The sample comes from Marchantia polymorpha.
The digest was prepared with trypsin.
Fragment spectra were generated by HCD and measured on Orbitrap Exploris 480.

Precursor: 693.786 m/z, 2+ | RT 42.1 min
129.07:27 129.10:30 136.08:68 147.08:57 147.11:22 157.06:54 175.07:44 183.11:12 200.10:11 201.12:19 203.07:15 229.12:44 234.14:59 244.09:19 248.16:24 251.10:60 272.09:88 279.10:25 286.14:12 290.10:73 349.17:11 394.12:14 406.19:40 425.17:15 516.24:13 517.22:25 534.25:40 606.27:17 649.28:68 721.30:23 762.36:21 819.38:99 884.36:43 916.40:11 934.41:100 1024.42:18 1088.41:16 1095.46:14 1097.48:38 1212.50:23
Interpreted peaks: 147.11 y1 +K; 234.14 y2 +S; 349.17 y3 +D; 406.19 y4 +G; 534.25 y5 +Q; 649.28 y6 +D; 762.36 y7 +L; 819.38 y8 +G; 934.41 y9 +D; 1097.48 y10 +Y; 1212.50 y11 +D; 175.07 b2 +SS; 290.10 b3 +D; 129.10 y1-H2O; 516.24 y5-H2O; 517.22 y5-NH3; 916.40 y9-H2O; 157.06 b2-H2O; 272.09 b3-H2O; 147.08 a2; 201.12 internal LD-CO; 203.07 internal SD; 229.12 internal LD; 244.09 internal DQ; 251.10 internal DY-CO; 279.10 internal DY; 286.14 internal DGL; 394.12 internal DYD; 136.08 imm. Y
Putative IDs:
* SSDYDGLDQGDSK (prob. 0.99)
Elemental formula: C55H83N15O27 | Calculated mass: 1385.5583 Da | Bonds covered: 11 of 12 | Protein: 1-phosphatidylinositol 4-kinase (AXG93_461s1110, A0A176VDU4) | Location: 221-233 | Precursor neutral mass: 1385.557 Da